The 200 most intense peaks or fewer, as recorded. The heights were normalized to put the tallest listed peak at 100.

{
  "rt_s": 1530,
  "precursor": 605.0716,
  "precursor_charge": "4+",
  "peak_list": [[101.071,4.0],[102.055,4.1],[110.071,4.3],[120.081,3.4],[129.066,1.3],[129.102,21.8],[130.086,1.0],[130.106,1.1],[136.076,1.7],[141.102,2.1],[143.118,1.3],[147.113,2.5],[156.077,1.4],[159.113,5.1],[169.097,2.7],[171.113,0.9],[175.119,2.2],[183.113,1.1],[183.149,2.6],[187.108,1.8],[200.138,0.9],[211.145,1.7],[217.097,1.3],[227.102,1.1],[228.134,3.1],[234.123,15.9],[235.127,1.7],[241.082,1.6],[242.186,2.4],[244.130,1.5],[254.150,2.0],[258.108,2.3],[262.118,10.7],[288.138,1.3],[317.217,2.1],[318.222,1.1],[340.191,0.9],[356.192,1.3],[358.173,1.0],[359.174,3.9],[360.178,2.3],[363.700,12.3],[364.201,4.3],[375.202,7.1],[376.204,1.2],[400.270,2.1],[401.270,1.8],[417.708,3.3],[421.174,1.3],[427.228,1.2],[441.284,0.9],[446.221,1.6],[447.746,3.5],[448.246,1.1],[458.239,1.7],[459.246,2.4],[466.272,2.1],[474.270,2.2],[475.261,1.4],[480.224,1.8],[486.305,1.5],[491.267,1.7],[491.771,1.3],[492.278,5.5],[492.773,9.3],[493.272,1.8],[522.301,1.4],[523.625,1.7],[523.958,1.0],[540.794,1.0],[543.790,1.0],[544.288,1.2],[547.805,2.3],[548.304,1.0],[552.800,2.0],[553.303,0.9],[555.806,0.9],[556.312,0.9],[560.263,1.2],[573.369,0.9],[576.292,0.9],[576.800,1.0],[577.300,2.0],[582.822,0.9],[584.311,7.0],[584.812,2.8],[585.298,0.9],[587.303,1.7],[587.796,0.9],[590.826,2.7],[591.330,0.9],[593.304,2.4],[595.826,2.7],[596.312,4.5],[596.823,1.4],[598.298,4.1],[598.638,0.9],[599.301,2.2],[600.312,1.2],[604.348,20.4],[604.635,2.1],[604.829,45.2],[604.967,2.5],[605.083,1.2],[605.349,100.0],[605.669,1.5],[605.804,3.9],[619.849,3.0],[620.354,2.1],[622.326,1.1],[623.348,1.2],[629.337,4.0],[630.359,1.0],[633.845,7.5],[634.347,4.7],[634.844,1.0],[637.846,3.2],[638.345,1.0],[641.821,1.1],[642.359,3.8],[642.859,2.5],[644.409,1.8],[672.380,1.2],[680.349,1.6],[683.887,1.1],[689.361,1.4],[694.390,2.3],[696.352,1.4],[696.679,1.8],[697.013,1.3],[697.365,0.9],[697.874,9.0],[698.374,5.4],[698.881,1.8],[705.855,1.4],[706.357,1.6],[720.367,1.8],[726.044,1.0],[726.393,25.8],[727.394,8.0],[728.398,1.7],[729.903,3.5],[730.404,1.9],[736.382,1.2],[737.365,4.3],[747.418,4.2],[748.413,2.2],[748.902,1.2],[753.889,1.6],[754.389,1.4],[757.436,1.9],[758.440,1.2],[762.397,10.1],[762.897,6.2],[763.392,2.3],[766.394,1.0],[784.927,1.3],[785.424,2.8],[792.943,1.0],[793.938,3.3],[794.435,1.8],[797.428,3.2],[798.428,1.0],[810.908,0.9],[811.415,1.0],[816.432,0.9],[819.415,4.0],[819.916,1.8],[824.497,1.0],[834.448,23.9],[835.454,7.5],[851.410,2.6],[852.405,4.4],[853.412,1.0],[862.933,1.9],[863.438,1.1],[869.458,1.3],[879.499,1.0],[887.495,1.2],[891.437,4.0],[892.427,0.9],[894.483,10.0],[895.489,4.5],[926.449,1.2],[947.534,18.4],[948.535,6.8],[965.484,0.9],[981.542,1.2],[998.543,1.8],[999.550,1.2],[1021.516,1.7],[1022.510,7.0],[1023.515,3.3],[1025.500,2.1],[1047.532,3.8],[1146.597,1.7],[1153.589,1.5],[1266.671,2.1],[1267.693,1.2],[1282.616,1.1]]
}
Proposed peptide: LKLENVHFEGVQEPAPYYRK
Confidence in the match: confident
Could also be: nothing close
Modified residues: none; Monoisotopic mass: 2416.2539 Da; Share of listed intensity explained: 27%; Cleavages seen: 13 of 19; Source protein: Glycosyl transferase group 1 (Amuc_2082, B2UPC0); Protein positions: 268-287; Residues the ladder does not order: L3-F8, Y18-R19
Explained peaks: 726.393 (y5); 129.102 (y1-H2O); 363.700 (y5++); 762.397 (b13++); 894.483 (y7); 697.874 (b12++); 727.394 (y5 isotope); 633.845 (b11++); 584.311 (b10++); 762.897 (b13++ isotope); 698.374 (b12++ isotope); 634.347 (b11++ isotope); 895.489 (y7 isotope); 852.405 (y14-NH3++); 364.201 (y5++ isotope); 110.071 (imm H); 102.055 (imm E); 101.071 (imm Q); 629.337 (y4); 447.746 (y7++); 120.081 (imm F); 797.428 (y6); 584.812 (b10++ isotope); 147.113 (y1); 242.186 (b2); 763.392 (b13++ 2nd isotope); 1266.671 (b11); 466.272 (y3); 698.881 (b12++ 2nd isotope); 136.076 (imm Y); 728.398 (y5 2nd isotope); 753.889 (b13-NH3++); 754.389 (b13-NH3++ isotope); 689.361 (b12-NH3++); 981.542 (b8); 448.246 (y7++ isotope); 130.106 (y1-H2O isotope); 130.086 (y1-NH3); 798.428 (y6 isotope); 576.800 (y19++++); 634.844 (b11++ 2nd isotope); 576.292 (y9++); 555.806 (b9++); 556.312 (b9++ isotope)

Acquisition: Sample organism: Akkermansia muciniphila ATCC BAA-835. The study examines how the gut bacterium Akkermansia muciniphila MucT adapts at the proteome level to dietary proanthocyanidins, with attention to iron acquisition and xenosiderophore uptake. Cultures were grown in basal medium with cranberry PACs, grape skin PACs, urolithin A or a vehicle control, in triplicate, and harvested after 12 and 21 hours. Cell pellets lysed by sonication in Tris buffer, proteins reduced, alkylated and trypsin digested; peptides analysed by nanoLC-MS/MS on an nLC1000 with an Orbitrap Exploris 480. Sample conditions: strain: MucT (ATCC BAA-835); material: cells; medium: basal medium; treatment: vehicle control; time: 21 h. Protein cleavage by trypsin. Measured on Orbitrap Exploris 480 (HCD).